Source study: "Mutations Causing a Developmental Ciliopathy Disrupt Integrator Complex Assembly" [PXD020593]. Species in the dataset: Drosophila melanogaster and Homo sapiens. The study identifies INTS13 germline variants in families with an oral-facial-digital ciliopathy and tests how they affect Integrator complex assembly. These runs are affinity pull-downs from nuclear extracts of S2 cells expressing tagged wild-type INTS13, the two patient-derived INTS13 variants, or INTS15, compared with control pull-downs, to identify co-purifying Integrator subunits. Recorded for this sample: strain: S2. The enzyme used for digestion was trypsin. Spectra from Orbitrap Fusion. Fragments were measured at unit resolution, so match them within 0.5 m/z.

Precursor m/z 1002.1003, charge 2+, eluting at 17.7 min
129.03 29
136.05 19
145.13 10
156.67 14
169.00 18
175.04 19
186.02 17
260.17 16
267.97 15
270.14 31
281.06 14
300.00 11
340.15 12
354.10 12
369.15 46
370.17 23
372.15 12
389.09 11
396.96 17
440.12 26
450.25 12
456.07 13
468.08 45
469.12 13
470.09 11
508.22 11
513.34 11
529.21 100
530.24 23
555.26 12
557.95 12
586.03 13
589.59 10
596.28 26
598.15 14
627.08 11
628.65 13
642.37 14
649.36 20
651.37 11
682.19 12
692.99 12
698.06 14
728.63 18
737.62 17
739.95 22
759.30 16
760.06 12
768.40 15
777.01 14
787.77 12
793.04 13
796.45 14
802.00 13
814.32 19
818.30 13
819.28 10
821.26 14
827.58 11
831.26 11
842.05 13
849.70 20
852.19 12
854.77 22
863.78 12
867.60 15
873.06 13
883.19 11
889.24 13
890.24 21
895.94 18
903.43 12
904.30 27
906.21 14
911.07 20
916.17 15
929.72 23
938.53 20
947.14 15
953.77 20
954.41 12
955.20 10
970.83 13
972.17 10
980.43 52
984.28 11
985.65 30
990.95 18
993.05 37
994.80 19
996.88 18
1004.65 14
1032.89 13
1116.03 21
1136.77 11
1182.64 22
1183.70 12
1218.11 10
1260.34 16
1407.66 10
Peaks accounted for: 260.17 -> y2 +LK | 529.21 -> y5 +PAT | 642.37 -> y6 +I | 1182.64 -> y12 | 1407.66 -> y14 +PK | 768.40 -> y15^2 +K | 867.60 -> y17^2 +VV | 270.14 -> b3 +TPA | 369.15 -> b4 +V | 468.08 -> b5 +V | 596.28 -> b6 +K | 129.03 -> y1-H2O | 450.25 -> b5-H2O | 440.12 -> a5 | 993.05 -> parent-H2O^2 | 469.12 -> b5 13C | 530.24 -> y5 13C | 1183.70 -> y12 13C
Suggested sequence: TPAVVKPKPPSATSIPATLK, probability 0.99
Calculated monoisotopic mass: 2002.1827 Da | Matched intensity: 28% | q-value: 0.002 | Source protein: Pre-mRNA-processing factor 19 (Prp19, Q7KLW9)